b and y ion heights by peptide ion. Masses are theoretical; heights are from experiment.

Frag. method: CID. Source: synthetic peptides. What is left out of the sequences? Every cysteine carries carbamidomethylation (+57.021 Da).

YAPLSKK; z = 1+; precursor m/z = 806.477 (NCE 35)
[275.208, 30] = y2
[332.160, 20] = b3
[362.240, 100] = y3
[445.245, 60] = b4
[475.324, 10] = y4
[532.277, 120] = b5
[572.377, 999] = y5
[643.414, 20] = y6
[660.372, 100] = b6

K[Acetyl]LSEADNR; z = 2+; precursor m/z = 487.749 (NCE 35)
[175.119, 30] = y1
[284.197, 290] = b2
[286.158, 40] = b5++
[289.162, 280] = y2
[302.638, 30] = y5++
[343.671, 30] = b6++
[371.229, 240] = b3
[400.693, 20] = b7++
[404.189, 60] = y3
[475.226, 120] = y4
[500.271, 30] = b4
[571.309, 30] = b5
[604.269, 100] = y5
[686.336, 210] = b6
[691.301, 999] = y6
[800.378, 20] = b7
[804.385, 90] = y7

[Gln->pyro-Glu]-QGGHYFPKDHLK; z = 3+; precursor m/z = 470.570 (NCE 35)
[147.113, 60] = y1
[199.132, 10] = y3++
[226.082, 60] = b3
[256.645, 20] = y4++
[260.197, 60] = y2
[363.141, 210] = b4
[369.219, 100] = y6++
[385.666, 20] = b7++
[397.256, 190] = y3
[442.753, 120] = y7++
[449.714, 70] = b8++
[507.227, 480] = b9++
[512.283, 130] = y4
[524.285, 150] = y8++
[526.204, 230] = b5
[575.757, 330] = b10++
[592.814, 50] = y9++
[621.325, 10] = y10++
[632.299, 999] = b11++
[640.378, 60] = y5
[673.273, 370] = b6
[737.430, 60] = y6
[770.326, 40] = b7
[898.421, 30] = b8
[1013.448, 10] = b9

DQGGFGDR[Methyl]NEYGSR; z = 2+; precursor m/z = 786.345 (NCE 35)
[448.223, 190] = y7++
[482.236, 110] = y4
[562.226, 10] = b6
[611.278, 10] = y5
[636.292, 30] = y11++
[664.803, 50] = y12++
[677.253, 20] = b7
[725.321, 50] = y6
[728.832, 999] = y13++
[895.438, 50] = y7
[1090.455, 90] = b10
[1253.518, 10] = b11
[1397.572, 20] = b13

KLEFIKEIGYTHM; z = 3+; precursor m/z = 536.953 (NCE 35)
[242.186, 30] = b2
[287.117, 70] = y2
[361.171, 20] = y6++
[371.229, 100] = b3
[388.165, 130] = y3
[444.763, 150] = b7++
[489.739, 100] = y8++
[501.305, 210] = b8++
[518.297, 70] = b4
[546.281, 30] = y9++
[551.228, 80] = y4
[608.250, 589] = y5
[611.348, 30] = b10++
[619.816, 170] = y10++
[631.381, 290] = b5
[661.871, 60] = b11++
[684.337, 270] = y11++
[721.334, 340] = y6
[730.401, 360] = b12++
[740.879, 999] = y12++
[759.476, 140] = b6
[850.376, 150] = y7
[888.519, 30] = b7
[978.471, 30] = y8